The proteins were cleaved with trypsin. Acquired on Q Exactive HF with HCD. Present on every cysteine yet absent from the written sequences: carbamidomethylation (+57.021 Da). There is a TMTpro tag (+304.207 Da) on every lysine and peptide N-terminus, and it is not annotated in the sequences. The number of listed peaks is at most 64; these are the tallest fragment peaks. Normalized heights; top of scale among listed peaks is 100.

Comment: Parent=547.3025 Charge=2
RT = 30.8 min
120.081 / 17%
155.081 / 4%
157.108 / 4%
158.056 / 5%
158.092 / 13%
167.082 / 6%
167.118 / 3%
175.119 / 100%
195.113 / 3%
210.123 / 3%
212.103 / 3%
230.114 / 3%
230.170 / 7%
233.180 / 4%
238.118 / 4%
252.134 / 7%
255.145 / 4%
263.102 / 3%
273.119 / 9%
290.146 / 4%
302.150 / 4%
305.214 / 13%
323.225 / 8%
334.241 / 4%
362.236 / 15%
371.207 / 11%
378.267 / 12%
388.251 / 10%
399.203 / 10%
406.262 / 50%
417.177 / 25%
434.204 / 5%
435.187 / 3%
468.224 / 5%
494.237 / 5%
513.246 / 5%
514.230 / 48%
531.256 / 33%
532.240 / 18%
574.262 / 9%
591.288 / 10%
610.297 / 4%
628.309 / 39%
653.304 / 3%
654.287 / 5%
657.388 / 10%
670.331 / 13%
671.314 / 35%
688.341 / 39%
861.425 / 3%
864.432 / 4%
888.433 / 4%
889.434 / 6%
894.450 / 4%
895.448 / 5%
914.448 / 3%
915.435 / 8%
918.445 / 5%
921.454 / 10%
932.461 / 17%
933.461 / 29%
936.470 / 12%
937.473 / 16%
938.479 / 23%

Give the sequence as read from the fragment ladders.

The 2+ precursor ion, m/z 547.3025, has neutral mass 1092.590 Da.

y ladder as read from the C-terminus, with water plus a proton (19.018) as the base:
y1 175.119: +156.101 = R
y2 290.146: +115.027 = D
y4 494.237: +204.091 = a mass that would fit F + G
y5 591.288: +97.051 = P
y6 688.341: +97.053 = P
Delta (MH+ - last y): 405.26 = T with the terminal +304.21

b ladder, starting at 1.007 for a proton, read from the N-terminus:
b1 406.262: +405.255 = T with the terminal +304.21
b? 657.388: +251.126 = residues left unassigned
From: last b ion; to: whole peptide (MH+ - H2O); difference: 418.20 = residues left unassigned

b 657.388 plus y 494.237 differs from the neutral mass plus two protons by 57.02 = G
b 657.388 plus y 290.146 differs from the neutral mass plus two protons by 147.07 = F

The peptide assignment is TPPGFDR, for which the calculated mass is 1092.589 Da.

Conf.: 99%
Identified fragments: 175.119 y1, 290.146 y2, 494.237 y4, 591.288 y5, 688.341 y6, 406.262 b1, 657.388 b4, 157.108 y1-H2O, 158.092 y1-NH3, 273.119 y2-NH3, 574.262 y5-NH3, 670.331 y6-H2O, 671.314 y6-NH3, 378.267 a1, 155.081 internal-PG, 167.118 internal-PP-CO, 195.113 internal-PP, 252.134 internal-PPG, 263.102 internal-FD, 302.150 internal-PGF, 399.203 internal-PPGF, 417.177 internal-PGFD, 514.230 internal-PPGFD, 120.081 immonium F, 305.214 intact tag